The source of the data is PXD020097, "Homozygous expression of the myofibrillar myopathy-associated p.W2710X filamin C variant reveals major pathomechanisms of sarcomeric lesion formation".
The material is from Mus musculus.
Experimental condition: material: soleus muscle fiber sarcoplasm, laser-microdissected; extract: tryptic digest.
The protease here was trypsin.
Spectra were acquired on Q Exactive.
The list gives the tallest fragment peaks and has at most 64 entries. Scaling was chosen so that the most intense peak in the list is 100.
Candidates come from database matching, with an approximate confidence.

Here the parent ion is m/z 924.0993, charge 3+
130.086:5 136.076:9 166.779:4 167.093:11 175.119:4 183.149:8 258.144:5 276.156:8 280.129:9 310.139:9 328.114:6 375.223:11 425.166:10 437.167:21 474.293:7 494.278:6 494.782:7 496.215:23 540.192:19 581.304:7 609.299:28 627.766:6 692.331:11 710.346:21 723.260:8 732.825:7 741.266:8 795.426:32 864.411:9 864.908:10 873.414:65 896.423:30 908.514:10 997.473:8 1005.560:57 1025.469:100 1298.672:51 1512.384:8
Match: [+57.0215]-DSVHLTWEPPDDDGGSPLTGYVVEK
Match probability: 25%
Lower-ranked matches: DSVH[+57.0215]LTWEPPDDDGGSPLTGYVVEK (confidence 15%); another sequence or form (confidence 60%)
The peaks do not settle the modification site.
Neutral mass: 2769.276 Da
Peak labels, taking the likeliest candidate: 130.086 is y1-17 | 136.076 is imm. Y | 258.144 is y2-18 | 276.156 is y2 | 310.139 is int. PPD | 328.114 is int. PDD | 375.223 is y3 | 425.166 is int. PPDD | 474.293 is y4 | 494.278 is y9-18^2 | 494.782 is y9-18^2 isotope | 496.215 is b4 | 540.192 is int. PPDDD | 581.304 is a5 | 609.299 is b5 | 692.331 is b6-18 | 710.346 is b6 | 795.426 is y7 | 864.411 is y17-18^2 | 864.908 is y17-17^2 | 873.414 is y17^2 | 896.423 is b7 | 908.514 is y8 | 997.473 is a8 | 1005.560 is y9 | 1025.469 is b8